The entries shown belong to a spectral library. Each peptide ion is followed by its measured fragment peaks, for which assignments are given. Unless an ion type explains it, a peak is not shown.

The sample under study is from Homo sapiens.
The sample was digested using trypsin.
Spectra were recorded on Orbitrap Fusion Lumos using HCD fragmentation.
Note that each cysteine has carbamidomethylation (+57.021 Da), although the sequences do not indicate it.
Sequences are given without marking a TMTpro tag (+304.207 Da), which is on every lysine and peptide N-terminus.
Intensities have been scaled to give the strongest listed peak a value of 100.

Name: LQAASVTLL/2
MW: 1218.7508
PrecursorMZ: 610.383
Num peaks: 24
159.113 15 int SV-CO
183.113 10 int VT-H2O
187.108 3 int SV
187.144 34 int TL-CO
201.123 6 int VT
215.139 17 int TL
245.186 22 y2
270.145 47 int SVT-H2O
288.156 8 int SVT
305.215 7 cleaved tag
390.304 6 a1
418.299 32 b1
546.358 57 b2
617.395 82 b3
660.438 6 a4
688.432 100 b4
747.468 6 a5
757.453 76 b5-H2O
775.463 85 b5
846.537 5 a6
856.522 16 b6-H2O
874.531 19 b6
957.568 59 b7-H2O
975.578 21 b7
Conf.: very strong

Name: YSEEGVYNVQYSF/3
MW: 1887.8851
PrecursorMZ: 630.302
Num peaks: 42
120.081 44 Imm-F
136.076 70 Imm-Y
166.086 48 y1
186.124 9 int NV-CO
199.071 5 int SE-H2O
214.118 4 int NV
217.082 3 int SE
223.108 8 int YS-CO
228.134 9 int VQ
233.092 4 int YS-H2O
235.108 4 y2-H2O
250.119 3 int YN-CO
251.103 8 int YS
253.118 29 y2
264.134 6 int QY-CO
278.114 33 int YN
292.129 7 int QY
305.214 5 cleaved tag
342.177 9 int NVQ
361.151 4 int QYS-H2O
377.182 15 int VYN
379.161 4 int QYS
416.182 3 y3
440.284 7 a1
468.278 27 b1
505.240 5 int YNVQ
526.229 6 y4-H2O
537.299 13 b2-H2O
555.310 18 b2
656.358 7 a3
666.343 4 b3-H2O
684.353 48 b3
785.400 4 a4
813.395 23 b4
852.406 8 b5-H2O
870.416 100 b5
941.489 14 a6
951.475 7 b6-H2O
969.484 64 b6
1132.547 14 b7
1246.590 14 b8
1345.658 5 b9
Conf.: very strong

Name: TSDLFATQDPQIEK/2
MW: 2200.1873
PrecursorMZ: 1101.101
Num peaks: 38
226.118 4 int PQ
305.214 8 cleaved tag
339.203 2 int PQI
345.141 2 int TQD
406.262 11 b1
451.320 27 y1
468.245 2 int PQIE
493.294 3 b2
562.352 2 y2-H2O
580.363 22 y2
608.321 35 b3
693.409 2 a4
693.447 12 y3
721.406 19 b4
821.506 3 y4
840.479 7 a5
868.474 24 b5
900.550 3 y5-H2O
911.515 2 a6
918.558 100 y5
939.511 23 b6
1015.573 2 y6-H2O
1022.548 5 b7-H2O
1033.585 12 y6
1040.559 10 b7
1092.096 7 parent-H2O(2+)
1150.607 4 b8-H2O
1161.644 6 y7
1168.617 8 b8
1262.691 10 y8
1265.635 5 b9-H2O
1283.645 60 b9
1333.726 11 y9
1480.791 6 y10
1508.756 5 b11
1593.876 4 y11
1621.840 4 b12
1750.880 4 b13
Conf.: very strong